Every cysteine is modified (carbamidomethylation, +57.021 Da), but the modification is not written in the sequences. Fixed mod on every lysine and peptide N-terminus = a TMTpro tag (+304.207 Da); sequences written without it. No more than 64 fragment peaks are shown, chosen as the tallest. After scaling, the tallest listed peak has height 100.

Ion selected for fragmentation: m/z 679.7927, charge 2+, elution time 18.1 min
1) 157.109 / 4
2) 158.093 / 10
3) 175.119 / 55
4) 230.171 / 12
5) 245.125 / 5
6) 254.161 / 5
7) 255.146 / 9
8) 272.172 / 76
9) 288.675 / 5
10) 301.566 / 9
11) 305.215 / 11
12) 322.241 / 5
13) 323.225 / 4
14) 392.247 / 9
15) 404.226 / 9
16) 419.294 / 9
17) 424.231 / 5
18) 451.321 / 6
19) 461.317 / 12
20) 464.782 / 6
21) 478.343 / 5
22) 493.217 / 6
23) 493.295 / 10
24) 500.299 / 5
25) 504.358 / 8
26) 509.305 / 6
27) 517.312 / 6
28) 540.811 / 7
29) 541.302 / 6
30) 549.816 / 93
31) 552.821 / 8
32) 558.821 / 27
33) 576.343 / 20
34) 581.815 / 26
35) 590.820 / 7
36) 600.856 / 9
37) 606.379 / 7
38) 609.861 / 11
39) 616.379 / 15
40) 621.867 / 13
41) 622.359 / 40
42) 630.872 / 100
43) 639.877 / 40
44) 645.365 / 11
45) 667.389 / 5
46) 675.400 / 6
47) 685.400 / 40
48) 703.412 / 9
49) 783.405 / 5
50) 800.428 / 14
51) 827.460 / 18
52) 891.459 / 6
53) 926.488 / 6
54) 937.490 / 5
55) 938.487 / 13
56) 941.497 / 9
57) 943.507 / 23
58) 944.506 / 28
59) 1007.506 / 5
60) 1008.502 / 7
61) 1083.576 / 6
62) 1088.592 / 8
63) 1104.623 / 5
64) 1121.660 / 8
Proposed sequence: STLS[Phospho]M[Oxidation]S[Phospho]PR
Estimated confidence: secure, 99%
Not ruled out: none close
Mods: phosphorylation on S4, oxidation on M5 and phosphorylation on S6
Chemical formula: C43[13C]7H90N12[15N]2O23P2S
Error: +2.5 ppm
Explained intensity: 21%
From protein: Protein phosphatase 1 regulatory subunit 1A (Ppp1r1a, Q9ERT9)
Species: Mus musculus
Observed mass: 1357.571 Da
Order not shown by the fragments: S4-S6
Peak labels:
1) 157.109 / 4 = y1-H2O
2) 158.093 / 10 = y1-NH3
3) 175.119 / 55 = y1
4) 230.171 / 12 = n/a
5) 245.125 / 5 = n/a
6) 254.161 / 5 = y2-H2O
7) 255.146 / 9 = y2-NH3
8) 272.172 / 76 = y2
9) 288.675 / 5 = n/a
10) 301.566 / 9 = n/a
11) 305.215 / 11 = tag ion
12) 322.241 / 5 = n/a
13) 323.225 / 4 = n/a
14) 392.247 / 9 = b1
15) 404.226 / 9 = n/a
16) 419.294 / 9 = n/a
17) 424.231 / 5 = n/a
18) 451.321 / 6 = n/a
19) 461.317 / 12 = n/a
20) 464.782 / 6 = n/a
21) 478.343 / 5 = n/a
22) 493.217 / 6 = n/a
23) 493.295 / 10 = b2
24) 500.299 / 5 = n/a
25) 504.358 / 8 = n/a
26) 509.305 / 6 = n/a
27) 517.312 / 6 = n/a
28) 540.811 / 7 = n/a
29) 541.302 / 6 = n/a
30) 549.816 / 93 = n/a
31) 552.821 / 8 = n/a
32) 558.821 / 27 = n/a
33) 576.343 / 20 = n/a
34) 581.815 / 26 = n/a
35) 590.820 / 7 = n/a
36) 600.856 / 9 = n/a
37) 606.379 / 7 = b3
38) 609.861 / 11 = n/a
39) 616.379 / 15 = n/a
40) 621.867 / 13 = n/a
41) 622.359 / 40 = n/a
42) 630.872 / 100 = n/a
43) 639.877 / 40 = n/a
44) 645.365 / 11 = n/a
45) 667.389 / 5 = n/a
46) 675.400 / 6 = b4-H3PO4
47) 685.400 / 40 = n/a
48) 703.412 / 9 = n/a
49) 783.405 / 5 = n/a
50) 800.428 / 14 = n/a
51) 827.460 / 18 = n/a
52) 891.459 / 6 = n/a
53) 926.488 / 6 = n/a
54) 937.490 / 5 = n/a
55) 938.487 / 13 = n/a
56) 941.497 / 9 = n/a
57) 943.507 / 23 = n/a
58) 944.506 / 28 = n/a
59) 1007.506 / 5 = n/a
60) 1008.502 / 7 = n/a
61) 1083.576 / 6 = n/a
62) 1088.592 / 8 = n/a
63) 1104.623 / 5 = n/a
64) 1121.660 / 8 = n/a

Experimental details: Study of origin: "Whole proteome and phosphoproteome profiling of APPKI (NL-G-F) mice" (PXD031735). Species of origin: Mus musculus. The sample: material: brain. Peptides were generated by digestion with trypsin. Acquired on Q Exactive HF with HCD.